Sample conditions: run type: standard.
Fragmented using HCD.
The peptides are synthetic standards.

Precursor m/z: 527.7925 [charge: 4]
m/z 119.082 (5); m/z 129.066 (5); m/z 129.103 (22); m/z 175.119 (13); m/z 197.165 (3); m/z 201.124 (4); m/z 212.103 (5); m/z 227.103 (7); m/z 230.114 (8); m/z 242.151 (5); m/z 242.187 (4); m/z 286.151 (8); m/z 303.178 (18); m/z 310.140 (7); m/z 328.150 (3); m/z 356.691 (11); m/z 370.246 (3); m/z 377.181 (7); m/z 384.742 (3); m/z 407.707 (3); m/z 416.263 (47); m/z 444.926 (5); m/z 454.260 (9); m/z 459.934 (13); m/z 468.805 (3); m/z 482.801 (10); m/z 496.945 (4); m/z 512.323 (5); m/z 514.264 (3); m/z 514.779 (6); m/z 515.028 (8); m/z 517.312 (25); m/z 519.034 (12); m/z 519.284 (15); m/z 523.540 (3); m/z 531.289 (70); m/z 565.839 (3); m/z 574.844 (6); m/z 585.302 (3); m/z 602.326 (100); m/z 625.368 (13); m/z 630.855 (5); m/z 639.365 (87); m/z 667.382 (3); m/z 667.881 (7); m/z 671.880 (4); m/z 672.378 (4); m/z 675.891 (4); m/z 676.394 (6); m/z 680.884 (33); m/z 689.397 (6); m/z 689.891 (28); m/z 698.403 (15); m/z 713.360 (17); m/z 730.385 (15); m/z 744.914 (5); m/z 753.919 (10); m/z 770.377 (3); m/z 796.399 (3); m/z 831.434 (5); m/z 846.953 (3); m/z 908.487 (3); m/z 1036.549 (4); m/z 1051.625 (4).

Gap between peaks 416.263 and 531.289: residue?
The step is 115.026; aspartate (D) has residue mass 115.027 and matches it.

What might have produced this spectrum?
KLQLERPVSPETQADLQR
Confidence: very strong, 99%

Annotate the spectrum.
175.119 (y1), 212.103 (int(TQ-H2O)), 227.103 (int(PE)), 230.114 (int(TQ)), 242.151 (int(LQ)), 242.187 (b2), 286.151 (y2-NH3), 303.178 (y2), 310.140 (int(PET-H2O)), 328.150 (int(PET)), 356.691 (y6-H2O++), 370.246 (b3), 384.742 (b6++), 407.707 (y7-NH3++), 416.263 (y3), 482.801 (b8++), 514.264 (y4-NH3), 517.312 (b9-H2O++), 523.540 (parent-NH3++++), 531.289 (y4), 565.839 (b10-H2O++), 574.844 (b10++), 585.302 (y5-NH3), 602.326 (y5), 630.855 (b11-NH3++), 639.365 (b11++), 680.884 (b12-H2O++), 689.891 (b12++), 713.360 (y6-NH3), 730.385 (y6), 744.914 (b13-H2O++), 753.919 (b13++), 831.434 (y7), 846.953 (b15++), 1051.625 (b9)

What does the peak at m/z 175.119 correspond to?
The signal at m/z 175.119 is annotated y1: the last residue (R), charge 1+.

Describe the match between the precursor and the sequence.
The calculated value is m/z 527.7919, and the resulting error is +1.1 ppm.